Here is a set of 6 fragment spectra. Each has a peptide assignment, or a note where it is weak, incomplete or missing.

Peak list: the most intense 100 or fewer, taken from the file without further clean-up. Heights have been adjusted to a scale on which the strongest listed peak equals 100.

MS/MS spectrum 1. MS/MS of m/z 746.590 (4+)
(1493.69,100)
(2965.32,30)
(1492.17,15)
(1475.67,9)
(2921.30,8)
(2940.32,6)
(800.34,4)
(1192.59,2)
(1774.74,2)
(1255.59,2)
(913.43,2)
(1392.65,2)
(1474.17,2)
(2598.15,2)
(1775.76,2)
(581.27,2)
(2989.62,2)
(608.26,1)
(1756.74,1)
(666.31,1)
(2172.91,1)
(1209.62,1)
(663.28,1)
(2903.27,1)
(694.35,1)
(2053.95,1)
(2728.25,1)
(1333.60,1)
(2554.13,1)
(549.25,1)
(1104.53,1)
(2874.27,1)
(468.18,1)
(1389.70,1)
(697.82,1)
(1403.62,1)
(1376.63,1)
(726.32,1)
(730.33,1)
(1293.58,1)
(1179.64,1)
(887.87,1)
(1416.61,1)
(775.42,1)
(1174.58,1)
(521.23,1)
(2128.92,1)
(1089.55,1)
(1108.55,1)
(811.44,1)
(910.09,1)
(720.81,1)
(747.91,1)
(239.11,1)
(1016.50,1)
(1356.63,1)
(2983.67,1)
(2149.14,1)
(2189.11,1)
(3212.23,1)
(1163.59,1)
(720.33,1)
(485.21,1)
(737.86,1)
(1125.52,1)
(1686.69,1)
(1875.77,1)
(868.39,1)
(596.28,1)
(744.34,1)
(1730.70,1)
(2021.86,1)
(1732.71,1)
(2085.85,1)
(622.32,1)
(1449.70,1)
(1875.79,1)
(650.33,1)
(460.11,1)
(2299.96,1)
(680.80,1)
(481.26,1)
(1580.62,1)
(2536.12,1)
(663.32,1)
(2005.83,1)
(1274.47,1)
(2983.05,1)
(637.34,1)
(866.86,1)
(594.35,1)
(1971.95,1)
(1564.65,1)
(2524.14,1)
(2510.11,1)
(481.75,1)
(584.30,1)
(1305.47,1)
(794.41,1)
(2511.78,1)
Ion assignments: 1492.17 [parent 2+]; 1192.59 [b(11)-NH3]; 1774.74 [y(18)]; 2598.15 [y(26)]; 1775.76 [y(18) M+1]; 608.26 [y(6)]; 1756.74 [y(18)-H2O]; 666.31 [b(6)-NH3]; 2172.91 [y(22)]; 1209.62 [b(11)]; 887.87 [y(18) 2+]; 521.23 [y(5)]; 1108.55 [b(10)]; 811.44 [b(7)]; 1875.79 [y(19)]; 481.26 [b(9)-H2O 2+]; 481.75 [b(9)-NH3 2+]; 794.41 [b(7)-NH3]
Shortlist:
1. QEKPAEKPAETPVATSPTATDSTSGDSSR plus a calcium ion in place of two protons (+37.947 Da), site not determined (confidence 40%)
Observed mass: 2982.331 Da

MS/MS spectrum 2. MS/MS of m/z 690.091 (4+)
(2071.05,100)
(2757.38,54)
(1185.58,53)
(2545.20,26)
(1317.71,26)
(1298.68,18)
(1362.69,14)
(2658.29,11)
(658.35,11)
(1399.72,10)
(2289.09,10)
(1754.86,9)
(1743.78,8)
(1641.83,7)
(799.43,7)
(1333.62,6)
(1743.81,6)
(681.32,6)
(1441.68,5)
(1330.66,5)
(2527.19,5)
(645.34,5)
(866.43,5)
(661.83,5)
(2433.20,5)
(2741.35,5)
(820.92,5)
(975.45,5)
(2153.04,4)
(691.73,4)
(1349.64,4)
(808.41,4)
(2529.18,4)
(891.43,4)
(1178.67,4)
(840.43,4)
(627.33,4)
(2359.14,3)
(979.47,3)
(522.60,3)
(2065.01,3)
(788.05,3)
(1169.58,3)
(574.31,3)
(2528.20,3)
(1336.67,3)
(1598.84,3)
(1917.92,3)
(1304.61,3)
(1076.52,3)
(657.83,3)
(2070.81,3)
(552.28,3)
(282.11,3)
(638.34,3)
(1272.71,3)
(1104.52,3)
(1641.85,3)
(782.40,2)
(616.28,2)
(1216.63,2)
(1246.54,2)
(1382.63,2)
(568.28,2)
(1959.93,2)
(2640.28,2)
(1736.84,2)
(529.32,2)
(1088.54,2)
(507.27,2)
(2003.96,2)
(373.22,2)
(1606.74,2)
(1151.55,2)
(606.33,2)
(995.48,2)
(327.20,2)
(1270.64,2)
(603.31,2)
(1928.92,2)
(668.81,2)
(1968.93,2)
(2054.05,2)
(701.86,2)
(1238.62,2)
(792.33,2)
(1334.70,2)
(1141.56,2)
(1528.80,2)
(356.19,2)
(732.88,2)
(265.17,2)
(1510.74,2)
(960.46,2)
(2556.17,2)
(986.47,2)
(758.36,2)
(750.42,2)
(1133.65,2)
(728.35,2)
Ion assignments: 1185.58 [y(10)]; 2545.20 [y(23)]; 1298.68 [y(11)]; 2658.29 [y(24)]; 1399.72 [y(12)]; 2289.09 [y(20)]; 1754.86 [y(16)]; 1441.68 [b(14)-H2O]; 2527.19 [y(23)-H2O]; 820.92 [y(15) 2+]; 975.45 [y(8)]; 840.43 [b(8)]; 627.33 [y(5)-NH3]; 2065.01 [y(18)]; 2528.20 [y(23)-H2O M+1]; 1917.92 [y(17)]; 1076.52 [y(19) 2+]; 2640.28 [y(24)-H2O]; 1736.84 [y(16)-H2O]; 529.32 [y(4)]; 1088.54 [y(9)]; 373.22 [y(3)]; 606.33 [b(6)]; 327.20 [b(3)]; 356.19 [y(3)-NH3]; 265.17 [y(4) 2+]; 986.47 [b(9)-NH3]
Shortlist:
1. VINAAHSFYNGT[Dehydrated]TTLPISDEDRTPR (confidence 40%)
2. VINAAHSFYNGTT[Dehydrated]TLPISDEDRTPR (confidence 40%)
3. VINAAHSFYNGTTT[Dehydrated]LPISDEDRTPR (confidence 10%)
Protein match: GMP synthase [glutamine-hydrolyzing] (GMPS, P49915)
Organism: Homo sapiens
Observed mass: 2756.335 Da

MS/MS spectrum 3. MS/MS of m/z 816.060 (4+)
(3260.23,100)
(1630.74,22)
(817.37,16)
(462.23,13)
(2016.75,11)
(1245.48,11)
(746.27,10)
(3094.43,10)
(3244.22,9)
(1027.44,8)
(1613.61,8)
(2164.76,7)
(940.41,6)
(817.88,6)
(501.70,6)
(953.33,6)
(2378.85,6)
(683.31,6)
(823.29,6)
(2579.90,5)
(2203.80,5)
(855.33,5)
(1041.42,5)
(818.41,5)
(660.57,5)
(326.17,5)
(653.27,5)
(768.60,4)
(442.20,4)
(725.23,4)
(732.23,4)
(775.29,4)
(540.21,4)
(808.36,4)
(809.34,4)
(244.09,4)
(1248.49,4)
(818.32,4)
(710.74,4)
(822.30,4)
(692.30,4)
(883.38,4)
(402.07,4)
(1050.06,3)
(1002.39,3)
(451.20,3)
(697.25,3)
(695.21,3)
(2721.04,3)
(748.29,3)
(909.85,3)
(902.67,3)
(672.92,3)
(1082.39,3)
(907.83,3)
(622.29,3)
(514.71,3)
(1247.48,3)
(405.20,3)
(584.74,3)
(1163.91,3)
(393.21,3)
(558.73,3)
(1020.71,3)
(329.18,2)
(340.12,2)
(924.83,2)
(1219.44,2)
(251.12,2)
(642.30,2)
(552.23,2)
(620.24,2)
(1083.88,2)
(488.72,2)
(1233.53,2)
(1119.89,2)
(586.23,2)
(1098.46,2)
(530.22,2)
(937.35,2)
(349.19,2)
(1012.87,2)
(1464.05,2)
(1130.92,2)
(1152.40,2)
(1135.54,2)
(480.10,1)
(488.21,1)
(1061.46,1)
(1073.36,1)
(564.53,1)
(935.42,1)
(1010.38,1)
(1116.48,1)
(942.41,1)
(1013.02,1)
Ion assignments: no ion series assigned
Shortlist: not identified
Observed mass: 3260.211 Da

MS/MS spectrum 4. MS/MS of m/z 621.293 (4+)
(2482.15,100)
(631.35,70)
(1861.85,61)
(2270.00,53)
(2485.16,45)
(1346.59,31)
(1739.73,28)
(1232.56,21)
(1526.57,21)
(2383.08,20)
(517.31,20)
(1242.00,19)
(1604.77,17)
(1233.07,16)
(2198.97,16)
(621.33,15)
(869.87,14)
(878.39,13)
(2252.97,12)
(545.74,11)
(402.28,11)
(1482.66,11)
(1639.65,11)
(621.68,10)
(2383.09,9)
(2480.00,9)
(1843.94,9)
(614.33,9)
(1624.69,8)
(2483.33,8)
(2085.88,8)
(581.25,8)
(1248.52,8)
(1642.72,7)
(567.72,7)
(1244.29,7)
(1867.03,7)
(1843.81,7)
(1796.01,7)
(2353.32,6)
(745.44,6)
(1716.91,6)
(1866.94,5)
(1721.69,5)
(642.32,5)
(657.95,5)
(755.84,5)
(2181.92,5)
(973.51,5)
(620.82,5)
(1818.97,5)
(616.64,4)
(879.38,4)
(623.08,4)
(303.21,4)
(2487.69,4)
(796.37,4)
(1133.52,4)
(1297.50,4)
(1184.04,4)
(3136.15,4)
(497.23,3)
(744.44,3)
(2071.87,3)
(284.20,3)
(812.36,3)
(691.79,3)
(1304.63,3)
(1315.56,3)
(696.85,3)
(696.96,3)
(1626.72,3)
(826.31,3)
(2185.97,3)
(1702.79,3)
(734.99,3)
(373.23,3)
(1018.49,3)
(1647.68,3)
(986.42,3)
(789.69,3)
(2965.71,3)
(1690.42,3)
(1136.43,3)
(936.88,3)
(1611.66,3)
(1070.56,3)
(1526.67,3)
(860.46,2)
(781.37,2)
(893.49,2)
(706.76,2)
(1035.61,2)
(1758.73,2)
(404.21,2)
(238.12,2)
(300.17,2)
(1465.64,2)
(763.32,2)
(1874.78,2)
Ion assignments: 2482.15 [parent]; 631.35 [y(5)]; 2270.00 [y(20)]; 1346.59 [b(13)]; 1739.73 [y(15)-H2O]; 1232.56 [b(12)]; 2383.08 [y(21)]; 517.31 [y(4)]; 1604.77 [y(14)]; 2198.97 [y(19)]; 878.39 [b(8)]; 2252.97 [y(20)-NH3]; 402.28 [y(3)]; 614.33 [y(5)-NH3]; 2085.88 [y(18)]; 1721.69 [b(16)-NH3]; 657.95 [y(17) 3+]; 2181.92 [y(19)-NH3]; 973.51 [y(8)]; 879.38 [y(15) 2+]; 303.21 [y(2)]; 744.44 [y(6)]; 284.20 [b(3)]; 1304.63 [y(11)-NH3]; 696.85 [y(12) 2+]; 986.42 [y(17) 2+]; 936.88 [y(16) 2+]
Shortlist:
1. VIAINVDDPDAANYNDINDVKR, carrying a calcium ion in place of two protons (+37.947 Da) at an undetermined site (confidence 90%)
Protein match: Inorganic pyrophosphatase (PPA1, Q15181)
Organism: Homo sapiens
Observed mass: 2481.143 Da

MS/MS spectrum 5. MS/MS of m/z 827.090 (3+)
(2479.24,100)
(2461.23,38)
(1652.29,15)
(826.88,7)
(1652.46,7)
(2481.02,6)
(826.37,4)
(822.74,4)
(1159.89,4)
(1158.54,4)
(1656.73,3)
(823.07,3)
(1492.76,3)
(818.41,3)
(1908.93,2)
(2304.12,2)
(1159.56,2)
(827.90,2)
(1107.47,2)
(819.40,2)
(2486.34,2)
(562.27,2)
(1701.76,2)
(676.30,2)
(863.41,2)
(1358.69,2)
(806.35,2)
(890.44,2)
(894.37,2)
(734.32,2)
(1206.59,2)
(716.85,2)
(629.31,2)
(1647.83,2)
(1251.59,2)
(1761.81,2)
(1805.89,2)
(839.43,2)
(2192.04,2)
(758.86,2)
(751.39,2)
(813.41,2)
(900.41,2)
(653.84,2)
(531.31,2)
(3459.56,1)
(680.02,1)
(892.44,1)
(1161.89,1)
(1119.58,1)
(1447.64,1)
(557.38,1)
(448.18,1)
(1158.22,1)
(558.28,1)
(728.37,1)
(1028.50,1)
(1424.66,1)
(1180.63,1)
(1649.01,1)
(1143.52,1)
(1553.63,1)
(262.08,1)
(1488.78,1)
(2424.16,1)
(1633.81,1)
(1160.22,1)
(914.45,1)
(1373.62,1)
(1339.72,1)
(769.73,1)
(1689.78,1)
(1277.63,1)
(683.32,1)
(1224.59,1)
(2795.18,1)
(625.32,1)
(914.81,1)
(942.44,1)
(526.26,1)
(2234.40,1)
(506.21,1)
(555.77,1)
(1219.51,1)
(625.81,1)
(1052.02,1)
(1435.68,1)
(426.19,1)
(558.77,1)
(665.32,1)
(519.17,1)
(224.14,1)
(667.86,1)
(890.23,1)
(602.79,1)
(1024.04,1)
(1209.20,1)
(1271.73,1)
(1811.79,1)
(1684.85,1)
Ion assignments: 2479.24 [parent]; 1908.93 [y(16)]; 890.44 [y(15) 2+]; 1206.59 [y(10)-H2O]; 557.38 [y(5)]; 1424.66 [y(12)]; 1633.81 [b(14)]; 1224.59 [y(10)]; 426.19 [b(4)-NH3]
Shortlist:
1. QNLSKEELIAELQDC[Carbamidomethyl]EGLIVR with a sodium ion in place of a proton (+21.982 Da); the site is not settled (confidence 40%)
Observed mass: 2478.248 Da

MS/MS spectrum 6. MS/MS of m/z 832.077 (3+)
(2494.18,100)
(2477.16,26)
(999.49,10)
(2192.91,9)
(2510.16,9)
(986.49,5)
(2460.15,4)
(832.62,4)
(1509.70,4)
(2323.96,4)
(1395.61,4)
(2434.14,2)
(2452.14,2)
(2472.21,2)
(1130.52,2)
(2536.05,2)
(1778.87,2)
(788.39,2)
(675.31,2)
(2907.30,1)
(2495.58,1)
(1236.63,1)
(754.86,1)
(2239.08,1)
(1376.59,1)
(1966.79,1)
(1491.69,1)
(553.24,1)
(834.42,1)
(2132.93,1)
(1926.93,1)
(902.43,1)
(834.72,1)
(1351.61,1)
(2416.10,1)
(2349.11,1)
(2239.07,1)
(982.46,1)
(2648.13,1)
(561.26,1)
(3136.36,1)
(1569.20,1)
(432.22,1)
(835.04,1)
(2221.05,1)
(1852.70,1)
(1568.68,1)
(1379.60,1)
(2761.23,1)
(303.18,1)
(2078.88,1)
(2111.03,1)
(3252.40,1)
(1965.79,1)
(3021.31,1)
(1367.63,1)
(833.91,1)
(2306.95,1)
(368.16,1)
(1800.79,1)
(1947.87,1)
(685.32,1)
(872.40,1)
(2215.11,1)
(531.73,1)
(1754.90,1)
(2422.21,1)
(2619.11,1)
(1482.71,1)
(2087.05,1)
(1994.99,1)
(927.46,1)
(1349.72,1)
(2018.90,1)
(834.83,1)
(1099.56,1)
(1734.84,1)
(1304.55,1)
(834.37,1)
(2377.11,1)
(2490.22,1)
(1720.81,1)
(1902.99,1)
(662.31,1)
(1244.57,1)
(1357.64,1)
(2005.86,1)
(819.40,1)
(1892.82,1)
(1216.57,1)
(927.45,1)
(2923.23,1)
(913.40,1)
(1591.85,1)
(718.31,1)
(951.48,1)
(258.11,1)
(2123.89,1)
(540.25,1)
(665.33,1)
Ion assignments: 2494.18 [parent]; 986.49 [y(8)]; 1395.61 [b(11)]; 1236.63 [y(10)]; 754.86 [b(12) 2+]; 1491.69 [b(12)-NH3]; 561.26 [y(4)]; 432.22 [y(3)]; 303.18 [y(2)]; 1367.63 [a(11)]; 872.40 [y(7)-NH3]; 2215.11 [y(18)]; 1754.90 [y(14)]; 2087.05 [y(17)]; 1349.72 [y(11)]; 1099.56 [y(9)]; 662.31 [y(5)]; 1591.85 [y(13)]; 951.48 [y(15) 2+]
Shortlist:
1. EQQNAFYEILHLPNLTEEQR + a sodium ion in place of a proton (+21.982 Da) (site open) (confidence 40%)
Observed mass: 2493.209 Da

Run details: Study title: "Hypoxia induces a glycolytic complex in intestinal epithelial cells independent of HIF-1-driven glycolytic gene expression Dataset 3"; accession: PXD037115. Species sampled: Homo sapiens. The study asks how hypoxia promotes glycolysis beyond HIF-1-driven transcription of glycolytic enzymes. Rate-limiting glycolytic enzymes were immunoprecipitated from Caco-2 intestinal epithelial cells kept in normoxia or hypoxia (1% O2), and their interactomes were analysed by mass spectrometry. Digestion enzyme: trypsin. The instrument in this experiment was Q Exactive. Processing: isotope clusters collapsed and converted to charge 1; other peaks left as measured.